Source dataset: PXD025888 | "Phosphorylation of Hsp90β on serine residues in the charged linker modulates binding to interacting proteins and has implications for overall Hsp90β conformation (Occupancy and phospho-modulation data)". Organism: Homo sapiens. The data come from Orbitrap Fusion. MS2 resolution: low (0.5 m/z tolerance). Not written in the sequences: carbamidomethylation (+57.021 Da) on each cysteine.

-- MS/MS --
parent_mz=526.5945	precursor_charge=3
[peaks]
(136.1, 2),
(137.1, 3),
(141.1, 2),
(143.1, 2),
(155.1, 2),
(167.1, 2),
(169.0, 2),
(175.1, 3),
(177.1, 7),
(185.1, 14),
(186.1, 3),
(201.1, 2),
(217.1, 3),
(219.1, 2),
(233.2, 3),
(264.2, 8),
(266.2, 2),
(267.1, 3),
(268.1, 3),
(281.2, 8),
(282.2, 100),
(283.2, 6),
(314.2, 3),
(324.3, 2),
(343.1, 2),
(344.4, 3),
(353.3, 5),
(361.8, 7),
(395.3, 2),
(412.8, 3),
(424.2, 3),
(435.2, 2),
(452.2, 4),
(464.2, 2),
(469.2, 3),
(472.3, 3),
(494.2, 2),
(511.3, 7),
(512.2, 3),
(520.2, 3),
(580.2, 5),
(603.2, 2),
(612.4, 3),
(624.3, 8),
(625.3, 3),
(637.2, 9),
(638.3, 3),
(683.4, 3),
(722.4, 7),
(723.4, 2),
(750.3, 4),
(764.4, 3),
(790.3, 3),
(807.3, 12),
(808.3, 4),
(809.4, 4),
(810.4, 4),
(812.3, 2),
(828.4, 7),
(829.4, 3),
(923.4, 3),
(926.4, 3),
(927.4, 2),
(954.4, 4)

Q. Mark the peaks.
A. 282.2 y2, 185.1 y1, 807.3 b8, 637.2 b6, 624.3 y5, 264.2 y2-H2O, 511.3 y4, 828.4 y7, 580.2 b5, 750.3 b7, 954.4 b9, 808.3 b8 13C, 452.2 b4, 638.3 b6 13C, 625.3 y5 13C, 512.2 y4 13C, 829.4 y7 13C, 167.1 y1-H2O, 494.2 y4-NH3, 169.0 b2-NH3

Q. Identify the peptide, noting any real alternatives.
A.
1. ANEHQGIGFLNDPR[Label:13C(6)15N(4)]: near certain

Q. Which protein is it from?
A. Regulator of nonsense transcripts 1 (UPF1, Q92900), residues 855 to 868.

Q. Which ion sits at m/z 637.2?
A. What appears at m/z 637.2 is b6, namely the first 6 residues (ANEHQG), charge 1+.

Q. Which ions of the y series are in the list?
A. y1, y2, y4, y5 and y7.

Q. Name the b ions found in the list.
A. b4, b5, b6, b7, b8 and b9.